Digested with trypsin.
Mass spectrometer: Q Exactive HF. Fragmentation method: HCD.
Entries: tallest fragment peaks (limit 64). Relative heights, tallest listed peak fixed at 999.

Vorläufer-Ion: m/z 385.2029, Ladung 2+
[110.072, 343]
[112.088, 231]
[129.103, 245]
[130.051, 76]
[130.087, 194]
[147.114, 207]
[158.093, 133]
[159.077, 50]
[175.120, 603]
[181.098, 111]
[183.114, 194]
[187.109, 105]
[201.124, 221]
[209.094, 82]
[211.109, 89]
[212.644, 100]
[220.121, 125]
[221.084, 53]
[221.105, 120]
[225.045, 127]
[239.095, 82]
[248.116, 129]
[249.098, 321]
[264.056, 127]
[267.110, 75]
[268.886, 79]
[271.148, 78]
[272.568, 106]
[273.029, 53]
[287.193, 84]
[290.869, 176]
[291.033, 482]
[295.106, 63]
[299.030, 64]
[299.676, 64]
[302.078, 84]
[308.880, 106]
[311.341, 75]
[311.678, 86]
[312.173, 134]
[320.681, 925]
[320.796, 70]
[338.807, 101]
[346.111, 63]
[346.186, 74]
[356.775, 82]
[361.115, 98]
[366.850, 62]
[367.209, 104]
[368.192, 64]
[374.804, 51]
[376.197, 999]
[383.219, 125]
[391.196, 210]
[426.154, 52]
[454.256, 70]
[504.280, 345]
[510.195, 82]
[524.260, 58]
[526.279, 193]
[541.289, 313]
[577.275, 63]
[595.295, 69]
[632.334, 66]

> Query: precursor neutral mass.
768.391 Da [(m/z − 1.00728) × 2].

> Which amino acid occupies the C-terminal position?
The residue is arginine (R).

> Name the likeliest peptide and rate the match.
EVSAAHR [99%]

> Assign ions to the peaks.
110.072 immonium H
112.088 immonium R-NH3
158.093 y1-NH3
159.077 int. SA
175.120 y1
187.109 int. VS
201.124 a2
211.109 b2-H2O
271.148 y5++
311.678 y6-H2O++
312.173 y6-NH3++
320.681 y6++
376.197 precursor-H2O++
383.219 y3
454.256 y4
524.260 y5-NH3
541.289 y5
577.275 b6-H2O

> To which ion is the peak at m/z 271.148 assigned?
m/z: 271.148 | Ion: y5++ | Description: the last 5 residues (SAAHR), charge 2+